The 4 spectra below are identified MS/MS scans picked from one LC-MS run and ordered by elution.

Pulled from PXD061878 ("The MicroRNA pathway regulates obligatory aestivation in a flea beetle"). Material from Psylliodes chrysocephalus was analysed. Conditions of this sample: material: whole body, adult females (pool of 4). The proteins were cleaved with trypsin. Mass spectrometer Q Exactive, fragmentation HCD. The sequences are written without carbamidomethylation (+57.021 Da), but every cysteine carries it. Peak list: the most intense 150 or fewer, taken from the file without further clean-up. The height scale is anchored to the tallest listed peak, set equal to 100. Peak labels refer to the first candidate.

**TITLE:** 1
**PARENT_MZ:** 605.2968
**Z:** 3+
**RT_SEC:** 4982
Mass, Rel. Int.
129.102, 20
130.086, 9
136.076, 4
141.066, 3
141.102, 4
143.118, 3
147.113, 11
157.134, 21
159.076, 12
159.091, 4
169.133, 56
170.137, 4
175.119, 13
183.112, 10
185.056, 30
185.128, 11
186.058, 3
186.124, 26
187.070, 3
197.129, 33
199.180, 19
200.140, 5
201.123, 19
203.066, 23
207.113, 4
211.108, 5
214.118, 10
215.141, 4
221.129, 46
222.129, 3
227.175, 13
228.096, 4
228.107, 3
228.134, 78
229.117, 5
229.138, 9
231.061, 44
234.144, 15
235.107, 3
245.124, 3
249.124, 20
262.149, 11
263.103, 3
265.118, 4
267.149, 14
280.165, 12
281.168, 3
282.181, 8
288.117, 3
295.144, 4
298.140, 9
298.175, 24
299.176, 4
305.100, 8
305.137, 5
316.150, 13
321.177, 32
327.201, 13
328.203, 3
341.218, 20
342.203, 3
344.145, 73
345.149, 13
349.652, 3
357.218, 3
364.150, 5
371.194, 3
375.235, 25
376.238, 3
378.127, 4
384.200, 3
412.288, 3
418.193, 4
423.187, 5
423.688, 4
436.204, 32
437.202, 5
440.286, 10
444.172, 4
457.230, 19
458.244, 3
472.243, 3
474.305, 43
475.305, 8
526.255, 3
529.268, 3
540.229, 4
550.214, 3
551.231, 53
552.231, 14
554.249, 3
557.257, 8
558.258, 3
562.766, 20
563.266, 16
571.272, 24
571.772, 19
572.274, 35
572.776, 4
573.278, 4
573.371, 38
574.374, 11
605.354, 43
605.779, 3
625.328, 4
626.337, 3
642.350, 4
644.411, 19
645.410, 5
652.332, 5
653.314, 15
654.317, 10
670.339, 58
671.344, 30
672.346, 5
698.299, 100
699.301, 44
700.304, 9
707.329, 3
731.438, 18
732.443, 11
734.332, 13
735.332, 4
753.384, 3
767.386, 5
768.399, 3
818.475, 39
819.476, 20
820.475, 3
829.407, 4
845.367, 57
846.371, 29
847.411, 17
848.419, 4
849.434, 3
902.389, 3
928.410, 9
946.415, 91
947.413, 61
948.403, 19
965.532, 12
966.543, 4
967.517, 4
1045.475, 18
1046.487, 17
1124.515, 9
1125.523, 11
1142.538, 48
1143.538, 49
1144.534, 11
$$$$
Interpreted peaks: 147.113 (y1 +K), 234.144 (y2 +S), 321.177 (y3 +S), 436.204 (y4 +D), 551.231 (y5 +D), 698.299 (y6 +F), 349.652 (y6^2+), 845.367 (y7 +F), 423.187 (y7^2+), 946.415 (y8 +T), 1045.475 (y9 +V), 1142.538 (y10 +P), 231.061 (b2 +DD), 344.145 (b3 +I), 457.230 (b4 +L), 571.272 (b5 +N), 670.339 (b6 +V), 767.386 (b7 +P), 967.517 (b9 +VT), 129.102 (y1-H2O), 130.086 (y1-NH3), 418.193 (y4-H2O), 928.410 (y8-H2O), 1124.515 (y10-H2O), 562.766 (y10-H2O^2+), 554.249 (b5-NH3), 652.332 (b6-H2O), 653.314 (b6-NH3), 849.434 (b8-NH3), 203.066 (a2), 316.150 (a3), 169.133 (internal-VP-CO), 183.112 (internal-VT-H2O), 186.124 (internal-NV-CO), 197.129 (internal-VP), 199.180 (internal-IL-CO), 200.140 (internal-LN-CO), 201.123 (internal-VT), 214.118 (internal-NV), 221.129 (internal-TF-CO), 227.175 (internal-IL), 228.134 (internal-LN), 229.117 (internal-DI), 235.107 (internal-FD-CO), 249.124 (internal-TF), 263.103 (internal-FD), 267.149 (internal-FF-CO), 280.165 (internal-PVT-H2O), 295.144 (internal-FF), 298.175 (internal-PVT), 327.201 (internal-LNV), 341.218 (internal-ILN), 342.203 (internal-DIL), 378.127 (internal-FDD), 440.286 (internal-ILNV), 170.137 (internal-VP-CO isotope), 229.138 (internal-LN isotope), 281.168 (internal-PVT-H2O isotope), 299.176 (internal-PVT isotope), 328.203 (internal-LNV isotope), 345.149 (b3 isotope), 423.688 (y7^2+ isotope), 552.231 (y5 isotope), 563.266 (y10-H2O^2+ isotope), 572.274 (b5 isotope), 573.278 (b5 2nd isotope), 654.317 (b6-NH3 isotope), 671.344 (b6 isotope), 672.346 (b6 2nd isotope), 699.301 (y6 isotope), 700.304 (y6 2nd isotope), 846.371 (y7 isotope), 947.413 (y8 isotope), 1046.487 (y9 isotope), 1125.523 (y10-H2O isotope), 1143.538 (y10 isotope), 1144.534 (y10 2nd isotope)
Peptide call: DDILNVPVTFFDDSSK isolated at M+2
Match probability: 99%
Intensity explained: 72%
Backbone bonds with an ion: 14 of 15
Protein match: Uncharacterized protein (PSYICH_LOCUS3200, A0A9P0CL25)
Neutral mass: 1812.869 Da (M+2 peak)

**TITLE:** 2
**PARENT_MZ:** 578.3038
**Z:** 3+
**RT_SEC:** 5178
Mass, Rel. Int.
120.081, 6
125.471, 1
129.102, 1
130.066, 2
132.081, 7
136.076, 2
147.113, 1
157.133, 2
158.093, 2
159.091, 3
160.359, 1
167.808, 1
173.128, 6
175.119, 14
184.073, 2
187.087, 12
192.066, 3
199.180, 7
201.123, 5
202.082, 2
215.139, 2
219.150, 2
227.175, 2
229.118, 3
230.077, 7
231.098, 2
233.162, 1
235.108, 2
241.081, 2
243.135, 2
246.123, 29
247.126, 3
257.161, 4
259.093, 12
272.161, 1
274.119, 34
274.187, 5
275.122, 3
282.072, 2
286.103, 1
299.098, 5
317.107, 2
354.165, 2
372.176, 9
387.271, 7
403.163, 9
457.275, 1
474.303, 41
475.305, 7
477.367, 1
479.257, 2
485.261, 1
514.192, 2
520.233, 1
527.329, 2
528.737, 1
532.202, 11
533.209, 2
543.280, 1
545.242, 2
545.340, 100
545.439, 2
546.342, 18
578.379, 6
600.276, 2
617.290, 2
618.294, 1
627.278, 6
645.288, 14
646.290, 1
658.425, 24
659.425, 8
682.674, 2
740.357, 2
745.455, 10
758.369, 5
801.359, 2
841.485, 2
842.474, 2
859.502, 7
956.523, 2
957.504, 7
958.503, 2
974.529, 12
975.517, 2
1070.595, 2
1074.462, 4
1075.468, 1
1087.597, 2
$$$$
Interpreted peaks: 175.119 (y1 +R), 274.187 (y2 +V), 387.271 (y3 +L), 474.303 (y4 +S), 545.340 (y5 +A), 658.425 (y6 +L), 745.455 (y7 +S), 859.502 (y8 +N), 974.529 (y9 +D), 274.119 (b2 +SW), 403.163 (b3 +E), 532.202 (b4 +E), 645.288 (b5 +L), 758.369 (b6 +I), 158.093 (y1-NH3), 257.161 (y2-NH3), 457.275 (y4-NH3), 527.329 (y5-H2O), 841.485 (y8-H2O), 842.474 (y8-NH3), 956.523 (y9-H2O), 957.504 (y9-NH3), 479.257 (y9-NH3^2+), 514.192 (b4-H2O), 627.278 (b5-H2O), 740.357 (b6-H2O), 246.123 (a2), 617.290 (a5), 173.128 (internal-SL-CO), 184.073 (internal-NS-H2O), 199.180 (internal-LI-CO), 201.123 (internal-SL), 202.082 (internal-NS), 215.139 (internal-EL-CO), 227.175 (internal-LI), 229.118 (internal-ID), 230.077 (internal-DN), 231.098 (internal-EE-CO), 241.081 (internal-EE-H2O), 243.135 (internal-EL), 259.093 (internal-EE), 272.161 (internal-SLA), 299.098 (internal-DNS-H2O), 317.107 (internal-DNS), 354.165 (internal-EEL-H2O), 372.176 (internal-EEL), 485.261 (internal-EELI), 159.091 (W immonium), 247.126 (a2 isotope), 275.122 (b2 isotope), 475.305 (y4 isotope), 533.209 (b4 isotope), 546.342 (y5 isotope), 618.294 (a5 isotope), 646.290 (b5 isotope), 659.425 (y6 isotope), 958.503 (y9-NH3 isotope)
Peptide call: SWEELIDNSLASLVR isolated at M+1
Match probability: 99%
Intensity explained: 86%
Backbone bonds with an ion: 13 of 14
Protein match: Kinesin-like protein (PSYICH_LOCUS826, A0A9P0CAY1)
Neutral mass: 1731.890 Da (M+1 peak)

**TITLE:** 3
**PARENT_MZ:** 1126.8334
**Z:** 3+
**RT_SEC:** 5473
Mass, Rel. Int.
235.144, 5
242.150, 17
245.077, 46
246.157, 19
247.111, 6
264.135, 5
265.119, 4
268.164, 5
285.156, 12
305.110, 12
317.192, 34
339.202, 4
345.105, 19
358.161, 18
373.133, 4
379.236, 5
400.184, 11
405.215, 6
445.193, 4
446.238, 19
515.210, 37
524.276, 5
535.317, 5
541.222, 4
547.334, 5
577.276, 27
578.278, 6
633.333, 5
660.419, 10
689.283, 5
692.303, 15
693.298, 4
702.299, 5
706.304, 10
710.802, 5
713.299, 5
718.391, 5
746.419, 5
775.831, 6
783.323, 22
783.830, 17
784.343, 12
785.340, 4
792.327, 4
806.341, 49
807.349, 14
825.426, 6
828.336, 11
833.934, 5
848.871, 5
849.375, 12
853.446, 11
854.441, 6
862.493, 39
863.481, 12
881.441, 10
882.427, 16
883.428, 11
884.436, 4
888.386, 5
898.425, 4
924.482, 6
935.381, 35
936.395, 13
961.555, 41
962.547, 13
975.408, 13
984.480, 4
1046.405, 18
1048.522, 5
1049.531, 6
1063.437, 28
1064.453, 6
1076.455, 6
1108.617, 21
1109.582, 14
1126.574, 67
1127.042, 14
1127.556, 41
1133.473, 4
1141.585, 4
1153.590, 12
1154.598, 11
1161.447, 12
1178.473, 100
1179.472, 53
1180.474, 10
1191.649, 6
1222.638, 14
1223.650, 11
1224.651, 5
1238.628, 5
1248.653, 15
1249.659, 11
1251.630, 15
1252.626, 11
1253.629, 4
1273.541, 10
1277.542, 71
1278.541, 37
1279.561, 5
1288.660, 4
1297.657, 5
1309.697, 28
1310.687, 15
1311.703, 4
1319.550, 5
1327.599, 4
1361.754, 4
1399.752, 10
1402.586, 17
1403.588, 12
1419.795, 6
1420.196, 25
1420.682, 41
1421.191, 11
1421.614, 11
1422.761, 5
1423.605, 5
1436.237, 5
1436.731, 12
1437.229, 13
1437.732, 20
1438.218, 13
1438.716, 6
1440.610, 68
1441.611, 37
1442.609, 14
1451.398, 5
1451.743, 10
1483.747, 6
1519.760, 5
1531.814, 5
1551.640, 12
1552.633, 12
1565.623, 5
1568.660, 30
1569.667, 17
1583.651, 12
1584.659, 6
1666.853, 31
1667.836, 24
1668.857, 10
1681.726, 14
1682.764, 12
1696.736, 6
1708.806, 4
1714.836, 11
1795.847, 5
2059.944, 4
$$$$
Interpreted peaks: 246.157 (y2 +AR), 317.192 (y3 +A), 446.238 (y4 +E), 577.276 (y5 +M), 692.303 (y6 +D), 806.341 (y7 +N), 935.381 (y8 +E), 1063.437 (y9 +Q), 1178.473 (y10 +D), 1277.542 (y11 +V), 1440.610 (y12 +Y), 1568.660 (y13 +Q), 1681.726 (y14 +L), 285.156 (b3 +AVN), 400.184 (b4 +D), 515.210 (b5 +D), 713.299 (b7 +PT), 828.336 (b8 +D), 975.408 (b9 +F), 1076.455 (b10 +T), 1133.473 (b11 +G), 1319.550 (b12 +W), 1583.651 (b14 +TY), 1696.736 (b15 +L), 1046.405 (y9-NH3), 1161.447 (y10-NH3), 1423.605 (y12-NH3), 1551.640 (y13-NH3), 775.831 (y13-H2O^2+), 1402.586 (b13-H2O), 1565.623 (b14-H2O), 242.150 (internal-LQ), 265.119 (internal-TY), 345.105 (internal-NDD), 373.133 (internal-DQE), 405.215 (internal-LQY), 578.278 (y5 isotope), 807.349 (y7 isotope), 1179.472 (y10 isotope), 1180.474 (y10 2nd isotope), 1278.541 (y11 isotope), 1403.588 (b13-H2O isotope), 1441.611 (y12 isotope), 1442.609 (y12 2nd isotope), 1552.633 (y13-NH3 isotope), 1569.667 (y13 isotope), 1584.659 (b14 isotope)
Peptide call: AVNDDPTDFTGWTYLLQYVDQENDMEAAR isolated at M+1
Match probability: 99%
Intensity explained: 46%
Backbone bonds with an ion: 23 of 28
Protein match: Pre-mRNA-processing factor 39 (PSYICH_LOCUS14912, A0A9P0D548)
Neutral mass: 3377.478 Da (M+1 peak)

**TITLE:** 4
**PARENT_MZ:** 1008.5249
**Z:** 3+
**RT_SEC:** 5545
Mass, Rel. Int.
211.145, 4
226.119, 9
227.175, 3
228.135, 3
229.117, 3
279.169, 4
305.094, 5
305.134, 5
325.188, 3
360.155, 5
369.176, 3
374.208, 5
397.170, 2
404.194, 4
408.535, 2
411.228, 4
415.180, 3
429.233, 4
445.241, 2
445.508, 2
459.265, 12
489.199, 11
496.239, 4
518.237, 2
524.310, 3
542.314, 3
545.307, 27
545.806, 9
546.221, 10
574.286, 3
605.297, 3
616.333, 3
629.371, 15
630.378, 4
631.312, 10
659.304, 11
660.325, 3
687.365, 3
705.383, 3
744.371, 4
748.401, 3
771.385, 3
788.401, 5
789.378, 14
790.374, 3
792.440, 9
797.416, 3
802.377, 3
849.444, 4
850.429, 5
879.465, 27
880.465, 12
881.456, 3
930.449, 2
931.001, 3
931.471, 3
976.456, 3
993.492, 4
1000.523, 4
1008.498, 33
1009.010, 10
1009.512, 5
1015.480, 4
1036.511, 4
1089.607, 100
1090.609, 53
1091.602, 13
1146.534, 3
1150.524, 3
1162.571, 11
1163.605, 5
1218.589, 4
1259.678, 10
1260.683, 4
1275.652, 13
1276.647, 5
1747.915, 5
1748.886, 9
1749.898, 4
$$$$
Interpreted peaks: 459.265 (y5), 629.371 (y7 +GI), 792.440 (y8 +Y), 879.465 (y9 +S), 1089.607 (y11 +PI), 545.307 (y11^2+), 1747.915 (y17), 931.001 (y18^2+ +L), 415.180 (b4), 789.378 (b7 +VFQ), 1162.571 (b10 +PYI), 1275.652 (b11 +L), 397.170 (b4-H2O), 496.239 (b5-H2O), 211.145 (internal-LP), 226.119 (internal-QP), 227.175 (internal-IL), 228.135 (internal-GIG), 360.155 (internal-PDF), 374.208 (internal-PYI), 489.199 (internal-PDFE), 546.221 (internal-PDFEG), 659.304 (internal-PDFEGL), 545.806 (y11^2+ isotope), 630.378 (y7 isotope), 790.374 (b7 isotope), 880.465 (y9 isotope), 1090.609 (y11 isotope), 1276.647 (b11 isotope)
Peptide call: EEGVVFQPYILPDFEGLPISYGIGGLGR isolated at M+1
Match probability: 90%
Intensity explained: 62%
Backbone bonds with an ion: 9 of 27
Protein match: Prostaglandin reductase 1 (PSYICH_LOCUS2883, A0A9P0G8T5)
Neutral mass: 3022.553 Da (M+1 peak)